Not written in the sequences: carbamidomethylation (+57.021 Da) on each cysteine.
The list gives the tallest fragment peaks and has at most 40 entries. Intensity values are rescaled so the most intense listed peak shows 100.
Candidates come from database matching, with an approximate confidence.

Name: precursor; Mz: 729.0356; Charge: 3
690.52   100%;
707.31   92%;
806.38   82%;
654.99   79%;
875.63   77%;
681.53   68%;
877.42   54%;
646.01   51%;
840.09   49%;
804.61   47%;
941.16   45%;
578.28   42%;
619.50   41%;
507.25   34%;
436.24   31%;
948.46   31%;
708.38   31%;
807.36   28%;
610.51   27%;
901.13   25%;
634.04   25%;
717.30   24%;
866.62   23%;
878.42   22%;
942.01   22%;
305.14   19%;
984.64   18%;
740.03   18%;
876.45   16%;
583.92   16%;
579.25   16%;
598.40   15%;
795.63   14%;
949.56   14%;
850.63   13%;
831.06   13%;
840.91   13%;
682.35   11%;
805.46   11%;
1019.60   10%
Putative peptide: LGTLTNATHADAAAAVEAAMSAK
Confidence: 99%
Molecular formula: C91H153N27O33S | Error: +0.2 ppm | Share of listed intensity explained: 81% | Backbone bonds with an ion: 12 of 22 | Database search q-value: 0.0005 | From protein: L-glutamate gamma-semialdehyde dehydrogenase (rocA, O50443) | Protein's organism: Mycobacterium tuberculosis | Measured neutral mass: 2184.085 Da | Stretches of unproven order: L1-L4, N6-A12, A22-K23
Peak labels: 690.52 [b15(2+)], 707.31 [y7], 806.38 [y8], 654.99 [b14(2+)], 875.63 [b19(2+)], 877.42 [y9], 840.09 [b18(2+)], 804.61 [b17(2+)], 941.16 [b20(2+)], 578.28 [y6], 619.50 [b13(2+)], 507.25 [y5], 436.24 [y4], 948.46 [y10], 708.38 [y7 isotope], 807.36 [y8 isotope], 610.51 [b13-18(2+)], 901.13 [y19(2+)], 866.62 [b19-18(2+)], 878.42 [y9 isotope], 305.14 [y3], 984.64 [b21(2+)], 740.03 [b16(2+)], 583.92 [b12(2+)], 579.25 [y6 isotope], 795.63 [b17-18(2+)], 949.56 [y10 isotope], 850.63 [y18(2+)], 831.06 [b18-18(2+)], 1019.60 [y11]

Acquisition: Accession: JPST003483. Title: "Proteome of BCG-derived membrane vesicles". Organism(s): Mycobacterium tuberculosis variant bovis BCG. Recorded for this sample: strain: BCG; material: membrane vesicles; extract: SDS-PAGE in-gel tryptic digest. Enzyme used for proteolysis: trypsin. The mass spectrometer used for acquisition was LTQ Orbitrap Velos Pro. The fragment scans are low resolution (about ±0.5 m/z).